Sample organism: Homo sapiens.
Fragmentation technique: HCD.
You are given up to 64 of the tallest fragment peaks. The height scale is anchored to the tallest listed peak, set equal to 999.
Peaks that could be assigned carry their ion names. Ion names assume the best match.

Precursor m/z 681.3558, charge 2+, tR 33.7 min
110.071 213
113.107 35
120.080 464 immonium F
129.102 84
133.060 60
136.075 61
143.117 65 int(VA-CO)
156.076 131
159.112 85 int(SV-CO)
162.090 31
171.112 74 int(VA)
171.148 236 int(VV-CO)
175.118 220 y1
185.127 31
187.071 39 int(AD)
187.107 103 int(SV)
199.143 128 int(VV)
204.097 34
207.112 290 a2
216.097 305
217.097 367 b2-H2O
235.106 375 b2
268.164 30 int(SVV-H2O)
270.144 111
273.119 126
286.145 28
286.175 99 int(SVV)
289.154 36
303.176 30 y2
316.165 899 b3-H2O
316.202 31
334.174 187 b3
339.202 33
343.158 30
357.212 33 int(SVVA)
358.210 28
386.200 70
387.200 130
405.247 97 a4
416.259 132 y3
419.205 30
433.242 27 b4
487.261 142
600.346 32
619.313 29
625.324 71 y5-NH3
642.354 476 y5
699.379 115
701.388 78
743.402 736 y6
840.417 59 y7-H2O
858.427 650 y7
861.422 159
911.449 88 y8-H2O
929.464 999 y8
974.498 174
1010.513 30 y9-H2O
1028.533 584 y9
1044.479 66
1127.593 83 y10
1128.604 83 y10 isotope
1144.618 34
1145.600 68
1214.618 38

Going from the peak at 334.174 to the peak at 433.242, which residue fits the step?
The observed gap, 99.068, agrees with the residue mass of valine (V), 99.068.

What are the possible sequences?
1. FSVVADTPELQR | 0.99

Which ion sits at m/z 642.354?
What appears at m/z 642.354 is y5, namely the last 5 residues (PELQR), charge 1+.

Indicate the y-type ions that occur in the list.
y1, y2, y3, y5, y6, y7, y8, y9 and y10.